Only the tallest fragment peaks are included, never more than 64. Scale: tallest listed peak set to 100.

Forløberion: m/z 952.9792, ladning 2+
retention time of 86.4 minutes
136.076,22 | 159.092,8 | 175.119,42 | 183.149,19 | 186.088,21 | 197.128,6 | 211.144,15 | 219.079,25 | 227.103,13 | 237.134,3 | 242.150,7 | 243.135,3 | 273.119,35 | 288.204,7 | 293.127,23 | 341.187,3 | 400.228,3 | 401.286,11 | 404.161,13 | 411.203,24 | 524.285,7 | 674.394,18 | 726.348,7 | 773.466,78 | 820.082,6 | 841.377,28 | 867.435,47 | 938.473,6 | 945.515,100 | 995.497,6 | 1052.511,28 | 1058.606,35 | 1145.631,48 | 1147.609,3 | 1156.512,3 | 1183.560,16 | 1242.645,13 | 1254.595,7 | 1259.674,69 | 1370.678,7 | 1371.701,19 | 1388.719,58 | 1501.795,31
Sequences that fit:
  MSGQLENSIGDVSWLLR	0.99
Modifications: none | Chemical formula: C82H133N23O27S | Error: -1.2 ppm | Share of listed intensity explained: 68% | Bond coverage: 12 of 16 | Measured neutral mass: 1903.944 Da
Assignments: y8 = 945.515, y6 = 773.466, y11 = 1259.674, y12 = 1388.719, y10 = 1145.631, y1 = 175.119, y9 = 1058.606, int. SGQ = 273.119, y13 = 1501.795, b2 = 219.079, int. GQ = 186.088, y12-NH3 = 1371.701, y5 = 674.394, y11-NH3 = 1242.645, b4 = 404.161, y3 = 401.286, immonium W = 159.092, y2 = 288.204, int. QL = 242.150, int. LE = 243.135

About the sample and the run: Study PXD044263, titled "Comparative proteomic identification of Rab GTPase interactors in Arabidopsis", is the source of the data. Derived from Arabidopsis thaliana. Conditions of this sample: strain: Col-0; material: roots; treatment: naphthyl acetic acid; dose: 5 µM; time: 3 days after treatment (17 days growth); medium: 0.3x Murashige and Skoog, 1% sucrose, liquid; extract: anti-GFP co-immunoprecipitation of crosslinked microsomes. The proteins underwent trypsin digestion. For these measurements the instrument was Q Exactive.